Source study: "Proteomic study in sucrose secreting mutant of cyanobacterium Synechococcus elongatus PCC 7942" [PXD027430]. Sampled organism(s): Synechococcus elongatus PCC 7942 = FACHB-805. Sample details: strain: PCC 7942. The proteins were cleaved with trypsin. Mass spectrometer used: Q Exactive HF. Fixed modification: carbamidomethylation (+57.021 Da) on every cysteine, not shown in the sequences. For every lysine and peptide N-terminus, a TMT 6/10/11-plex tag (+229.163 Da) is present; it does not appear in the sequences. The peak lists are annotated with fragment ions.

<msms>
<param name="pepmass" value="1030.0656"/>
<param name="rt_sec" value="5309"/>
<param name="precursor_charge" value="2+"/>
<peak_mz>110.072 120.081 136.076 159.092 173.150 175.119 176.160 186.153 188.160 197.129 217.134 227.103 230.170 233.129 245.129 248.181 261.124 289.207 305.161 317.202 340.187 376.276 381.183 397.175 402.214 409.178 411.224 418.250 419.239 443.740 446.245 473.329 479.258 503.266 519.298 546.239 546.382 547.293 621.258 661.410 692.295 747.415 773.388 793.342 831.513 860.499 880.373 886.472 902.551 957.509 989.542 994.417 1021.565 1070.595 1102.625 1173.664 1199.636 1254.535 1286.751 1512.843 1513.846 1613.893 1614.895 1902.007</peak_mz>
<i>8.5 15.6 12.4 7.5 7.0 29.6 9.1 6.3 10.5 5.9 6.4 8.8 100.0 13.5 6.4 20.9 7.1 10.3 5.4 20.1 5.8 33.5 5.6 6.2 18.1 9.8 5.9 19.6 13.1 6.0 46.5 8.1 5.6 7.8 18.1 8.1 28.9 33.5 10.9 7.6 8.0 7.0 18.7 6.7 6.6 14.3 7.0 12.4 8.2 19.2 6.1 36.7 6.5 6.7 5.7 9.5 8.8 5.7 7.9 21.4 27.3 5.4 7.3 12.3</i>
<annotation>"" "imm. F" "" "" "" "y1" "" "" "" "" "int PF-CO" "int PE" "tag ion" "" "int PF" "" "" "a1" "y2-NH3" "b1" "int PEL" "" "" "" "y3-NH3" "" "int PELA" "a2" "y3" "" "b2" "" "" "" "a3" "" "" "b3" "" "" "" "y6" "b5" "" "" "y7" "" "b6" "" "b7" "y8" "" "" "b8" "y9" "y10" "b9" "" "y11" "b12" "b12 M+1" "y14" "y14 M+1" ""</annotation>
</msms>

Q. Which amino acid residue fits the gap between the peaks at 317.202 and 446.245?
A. Here the gap is 129.043, a match for glutamate (E) with its residue mass of 129.043.

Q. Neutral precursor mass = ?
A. That works out to 2058.117 Da: (m/z − 1.00728) × 2.

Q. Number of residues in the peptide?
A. 16 residues.

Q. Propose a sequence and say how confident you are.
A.
- SETPELAIEISLQPFR, probability 0.99

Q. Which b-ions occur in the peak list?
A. b1, b2, b3, b5, b6, b7, b8, b9 and b12.